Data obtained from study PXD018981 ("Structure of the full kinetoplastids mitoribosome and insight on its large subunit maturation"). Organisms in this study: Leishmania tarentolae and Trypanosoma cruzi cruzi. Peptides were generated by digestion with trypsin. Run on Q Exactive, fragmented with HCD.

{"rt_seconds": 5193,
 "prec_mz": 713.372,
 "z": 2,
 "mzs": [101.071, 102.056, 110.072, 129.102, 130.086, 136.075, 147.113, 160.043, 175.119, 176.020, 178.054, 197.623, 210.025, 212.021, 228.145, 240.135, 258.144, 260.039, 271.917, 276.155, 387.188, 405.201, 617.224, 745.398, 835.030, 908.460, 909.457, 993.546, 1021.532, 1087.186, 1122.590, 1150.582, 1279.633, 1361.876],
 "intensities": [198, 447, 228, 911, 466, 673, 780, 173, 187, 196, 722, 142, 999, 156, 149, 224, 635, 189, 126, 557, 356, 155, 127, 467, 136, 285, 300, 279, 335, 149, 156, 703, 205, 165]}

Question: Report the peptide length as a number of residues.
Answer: Length: 11 residues.

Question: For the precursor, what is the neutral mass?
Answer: Neutral mass: 1424.729 Da; formula: (m/z − 1.00728) × 2.

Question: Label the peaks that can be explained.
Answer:
Q immonium	101.071
E immonium	102.056
y1-H2O+	129.102
y1-NH3+	130.086
Y immonium	136.075
y1+	147.113
b2+	228.145
y2-H2O+	258.144
y2+	276.155
y3-H2O+	387.188
y3+	405.201
b6+	745.398
b7+	908.460
b7+ M+1	909.457
a8+	993.546
b8+	1021.532
a9+	1122.590
b9+	1150.582
b10+	1279.633

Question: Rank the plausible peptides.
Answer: ARIFQEYIEEK [very strong, 99%]